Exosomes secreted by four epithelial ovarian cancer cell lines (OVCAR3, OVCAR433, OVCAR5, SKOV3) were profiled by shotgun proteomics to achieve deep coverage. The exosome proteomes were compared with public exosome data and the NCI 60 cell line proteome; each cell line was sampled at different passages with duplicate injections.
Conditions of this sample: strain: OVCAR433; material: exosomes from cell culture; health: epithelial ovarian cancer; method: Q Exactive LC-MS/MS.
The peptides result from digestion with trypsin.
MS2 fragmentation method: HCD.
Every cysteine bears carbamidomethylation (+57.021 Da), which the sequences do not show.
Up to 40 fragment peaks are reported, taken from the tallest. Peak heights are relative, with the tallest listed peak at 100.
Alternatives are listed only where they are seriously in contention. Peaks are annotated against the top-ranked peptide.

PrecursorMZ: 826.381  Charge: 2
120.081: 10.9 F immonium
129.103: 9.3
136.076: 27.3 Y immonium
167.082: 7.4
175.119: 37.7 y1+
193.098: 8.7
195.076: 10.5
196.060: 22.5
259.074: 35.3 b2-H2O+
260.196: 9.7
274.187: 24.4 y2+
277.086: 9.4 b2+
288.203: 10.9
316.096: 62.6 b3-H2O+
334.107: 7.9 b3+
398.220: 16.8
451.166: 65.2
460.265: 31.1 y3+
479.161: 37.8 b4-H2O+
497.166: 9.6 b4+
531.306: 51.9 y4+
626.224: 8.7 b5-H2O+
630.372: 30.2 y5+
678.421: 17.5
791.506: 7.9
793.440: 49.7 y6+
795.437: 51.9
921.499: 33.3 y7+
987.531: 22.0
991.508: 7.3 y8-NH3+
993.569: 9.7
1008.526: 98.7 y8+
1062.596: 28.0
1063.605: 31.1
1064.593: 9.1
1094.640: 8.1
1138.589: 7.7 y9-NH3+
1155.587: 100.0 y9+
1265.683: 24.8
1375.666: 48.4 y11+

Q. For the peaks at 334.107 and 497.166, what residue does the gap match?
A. The gap is 163.059, which matches tyrosine (Y), residue mass 163.063.

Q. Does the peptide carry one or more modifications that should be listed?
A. Yes - oxidation on M2.

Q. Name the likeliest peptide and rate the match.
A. EM[+15.9949]GYFSQYVAWVR (0.99)